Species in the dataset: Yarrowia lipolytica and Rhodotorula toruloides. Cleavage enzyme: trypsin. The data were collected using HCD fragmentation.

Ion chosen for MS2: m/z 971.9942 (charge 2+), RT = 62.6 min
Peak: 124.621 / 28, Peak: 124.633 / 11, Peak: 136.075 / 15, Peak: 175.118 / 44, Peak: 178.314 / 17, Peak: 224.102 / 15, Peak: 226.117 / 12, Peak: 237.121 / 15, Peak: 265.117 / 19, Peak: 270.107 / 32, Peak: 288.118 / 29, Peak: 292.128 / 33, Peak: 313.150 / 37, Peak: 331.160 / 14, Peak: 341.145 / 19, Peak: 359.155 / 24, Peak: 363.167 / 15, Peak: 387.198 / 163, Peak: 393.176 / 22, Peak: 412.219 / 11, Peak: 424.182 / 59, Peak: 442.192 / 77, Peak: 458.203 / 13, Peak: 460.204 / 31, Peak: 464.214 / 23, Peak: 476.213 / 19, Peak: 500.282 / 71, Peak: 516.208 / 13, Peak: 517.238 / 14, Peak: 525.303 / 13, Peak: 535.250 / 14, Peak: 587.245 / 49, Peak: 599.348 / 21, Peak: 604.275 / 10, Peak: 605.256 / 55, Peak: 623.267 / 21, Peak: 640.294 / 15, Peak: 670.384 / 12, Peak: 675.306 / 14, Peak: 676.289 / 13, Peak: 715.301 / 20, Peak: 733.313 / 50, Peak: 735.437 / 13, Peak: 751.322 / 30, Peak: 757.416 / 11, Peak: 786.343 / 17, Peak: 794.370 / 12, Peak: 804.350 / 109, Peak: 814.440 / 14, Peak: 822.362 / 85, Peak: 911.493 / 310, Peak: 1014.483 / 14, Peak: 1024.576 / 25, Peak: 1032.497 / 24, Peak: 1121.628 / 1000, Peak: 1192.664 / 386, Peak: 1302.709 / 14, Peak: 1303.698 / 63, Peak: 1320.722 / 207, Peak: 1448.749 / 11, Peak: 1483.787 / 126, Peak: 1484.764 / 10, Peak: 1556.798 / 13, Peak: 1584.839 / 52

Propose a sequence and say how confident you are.
ESAATYQAPLPGSAVLPDR
How sure: 0.99

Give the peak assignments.
1121.628 = y11+; 1192.664 = y12+; 911.493 = y9+; 1320.722 = y13+; 387.198 = y3+; 1483.787 = y14+; 804.350 = b8-H2O+; 822.362 = b8+; 442.192 = b5-H2O+; 500.282 = y4+; 1303.698 = y13-NH3+; 605.256 = b6-H2O+; 1584.839 = y15+; 733.313 = b7-H2O+; 175.118 = y1+; 313.150 = PGSA internal; 292.128 = YQ internal; 270.107 = b3-H2O+; 460.204 = b5+; 751.322 = b7+; 288.118 = b3+; 1024.576 = y10+; 1032.497 = b10+; 359.155 = b4+; 464.214 = ATYQ internal; 393.176 = TYQ internal; 599.348 = y5+; 623.267 = b6+; 341.145 = b4-H2O+; 265.117 = TY internal; 136.075 = imm. Y; 363.167 = YQA internal; 237.121 = TY-CO internal; 331.160 = a4+; 1302.709 = y13-H2O+; 814.440 = y8+; 1014.483 = b10-H2O+; 525.303 = PGSAVL internal; 1556.798 = b16+; 794.370 = a8+; 670.384 = y6+; 412.219 = PGSAV internal; 757.416 = y7+